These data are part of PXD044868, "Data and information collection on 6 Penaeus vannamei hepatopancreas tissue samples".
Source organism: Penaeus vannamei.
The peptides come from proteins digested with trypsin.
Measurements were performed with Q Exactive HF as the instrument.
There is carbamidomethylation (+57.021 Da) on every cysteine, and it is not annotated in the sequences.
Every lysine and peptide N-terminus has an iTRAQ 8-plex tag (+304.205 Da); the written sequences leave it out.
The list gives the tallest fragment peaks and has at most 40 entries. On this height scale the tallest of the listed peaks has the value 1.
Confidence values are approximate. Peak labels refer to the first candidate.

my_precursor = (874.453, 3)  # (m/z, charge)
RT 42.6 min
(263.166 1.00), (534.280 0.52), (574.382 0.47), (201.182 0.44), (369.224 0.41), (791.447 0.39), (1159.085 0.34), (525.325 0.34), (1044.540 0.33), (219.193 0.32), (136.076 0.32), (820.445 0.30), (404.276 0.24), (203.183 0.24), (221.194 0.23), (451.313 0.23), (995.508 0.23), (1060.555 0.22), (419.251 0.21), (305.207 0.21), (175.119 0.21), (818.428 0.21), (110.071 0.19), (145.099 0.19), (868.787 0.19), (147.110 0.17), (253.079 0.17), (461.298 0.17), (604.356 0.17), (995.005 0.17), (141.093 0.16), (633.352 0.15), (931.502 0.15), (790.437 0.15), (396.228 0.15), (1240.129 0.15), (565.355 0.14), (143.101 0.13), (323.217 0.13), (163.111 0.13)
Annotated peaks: y1 175.119; y3 369.224; y4 525.325; y4²⁺ 263.166; y19²⁺ 995.005; y20²⁺ 1044.540; b1 419.251; b2 534.280; b3 633.352; b6 818.428; b7 931.502; b8 1060.555; a6 790.437; parent-NH3³⁺ 868.787; y19²⁺ M+1 995.508
Proposed peptides:
- NDVGAGLELTSSFTTSPDRPPR | 90%
PTMs: only the fixed ones
Molecular formula: C105[13C]7H181N32[15N]O39
Monoisotopic mass: 2620.3400 Da
Backbone bonds with an ion: 9 of 21
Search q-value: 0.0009
Protein: Fibronectin type-III domain-containing protein (C7M84_013896, A0A3R7PIX1)
Protein positions: 109-130
Measured neutral mass: 2620.337 Da
Order taken from the database: G4-G6, L9-D18